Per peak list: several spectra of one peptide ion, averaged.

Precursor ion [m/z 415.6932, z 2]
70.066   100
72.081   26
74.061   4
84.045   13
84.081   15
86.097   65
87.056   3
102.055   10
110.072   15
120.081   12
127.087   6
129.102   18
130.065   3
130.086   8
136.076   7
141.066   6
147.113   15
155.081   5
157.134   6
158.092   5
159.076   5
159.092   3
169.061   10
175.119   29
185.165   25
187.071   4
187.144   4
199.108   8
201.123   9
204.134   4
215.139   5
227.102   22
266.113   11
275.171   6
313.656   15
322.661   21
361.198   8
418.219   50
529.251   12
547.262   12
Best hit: EGPEGWR - 0.99
Modifications: none
Elemental formula: C36H51N11O12
Protein match: Mannosyl-3-phosphoglycerate phosphatase (yedP, P76329)
Position in protein: 255-261
Organism: Escherichia coli
Order not fixed by the main ion series: E1-G2
Peak assignments:
70.066,Imm-P
418.219,y3
175.119,y1
227.102,int. PE
322.661,y5++
313.656,y5-H2O++
84.045,Imm-E-H2O
547.262,y4
529.251,y4-H2O
266.113,b3-H2O
102.055,a1
169.061,b2-H2O
361.198,y2
199.108,int. PE-CO
127.087,int. GP-CO
155.081,int. GP
159.076,a2
158.092,y1-NH3
187.071,b2
159.092,Imm-W

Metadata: organism=Escherichia coli. Note that fragmentation was by HCD.